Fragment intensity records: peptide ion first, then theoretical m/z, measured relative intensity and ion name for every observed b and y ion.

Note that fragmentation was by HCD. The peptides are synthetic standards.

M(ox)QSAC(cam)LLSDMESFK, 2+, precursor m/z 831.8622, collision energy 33
(147.113 | 531) (y1)
(276.101 | 910) (b2)
(294.181 | 358) (y2)
(363.133 | 448) (b3)
(381.213 | 500) (y3)
(434.170 | 124) (b4)
(510.256 | 243) (y4)
(641.296 | 482) (y5)
(756.323 | 318) (y6)
(820.369 | 100) (b7)
(843.355 | 1000) (y7)
(956.439 | 846) (y8)
(1069.523 | 489) (y9)
(1369.543 | 104) (b12)

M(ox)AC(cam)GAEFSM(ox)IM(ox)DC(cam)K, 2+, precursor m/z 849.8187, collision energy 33
(147.113 | 1000) (y1)
(219.080 | 680) (b2)
(436.132 | 909) (b4)
(1320.527 | 137) (y11)

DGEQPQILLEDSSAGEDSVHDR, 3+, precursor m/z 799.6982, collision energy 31
(173.056 | 397) (b2)
(175.119 | 773) (y1)
(290.146 | 205) (y2)
(302.098 | 1000) (b3)
(364.670 | 29) (y6²⁺)
(427.205 | 325) (y3)
(430.157 | 193) (b4)
(457.702 | 129) (y8²⁺)
(493.220 | 181) (y9²⁺)
(526.273 | 37) (y4)
(527.210 | 67) (b5)
(613.305 | 449) (y5)
(637.766 | 15) (y12²⁺)
(655.268 | 51) (b6)
(728.332 | 424) (y6)
(758.829 | 232) (y14²⁺)
(768.352 | 75) (b7)
(815.371 | 62) (y15²⁺)
(857.375 | 129) (y7)
(871.913 | 57) (y16²⁺)
(914.396 | 328) (y8)
(984.469 | 282) (y18²⁺)
(994.520 | 33) (b9)
(1048.498 | 15) (y19²⁺)
(1054.474 | 60) (b20²⁺)
(1072.465 | 142) (y10)
(1123.563 | 18) (b10)
(1159.497 | 182) (y11)
(1274.524 | 149) (y12)
(1403.567 | 179) (y13)
(1516.651 | 143) (y14)
(1629.735 | 32) (y15)
(1742.819 | 19) (y16)

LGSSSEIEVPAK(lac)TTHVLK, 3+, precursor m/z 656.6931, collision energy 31
(147.113 | 393) (y1)
(171.113 | 525) (b2)
(258.145 | 65) (b3)
(260.197 | 151) (y2)
(359.265 | 32) (y3)
(449.771 | 24) (y7²⁺)
(485.290 | 94) (y8²⁺)
(496.324 | 35) (y4)
(533.816 | 864) (y9²⁺)
(561.251 | 130) (b6)
(583.351 | 197) (y10²⁺)
(674.336 | 44) (b7)
(686.354 | 31) (b13²⁺)
(698.420 | 238) (y6)
(704.414 | 36) (y12²⁺)
(768.935 | 27) (y13²⁺)
(803.378 | 147) (b8)
(812.451 | 25) (y14²⁺)
(898.536 | 36) (y7)
(899.483 | 21) (y16²⁺)
(902.447 | 221) (b9)
(927.994 | 80) (y17²⁺)
(969.573 | 104) (y8)
(1066.625 | 1000) (y9)
(1070.536 | 15) (b11)
(1165.694 | 139) (y10)
(1294.737 | 107) (y11)
(1407.821 | 13) (y12)
(1536.863 | 6) (y13)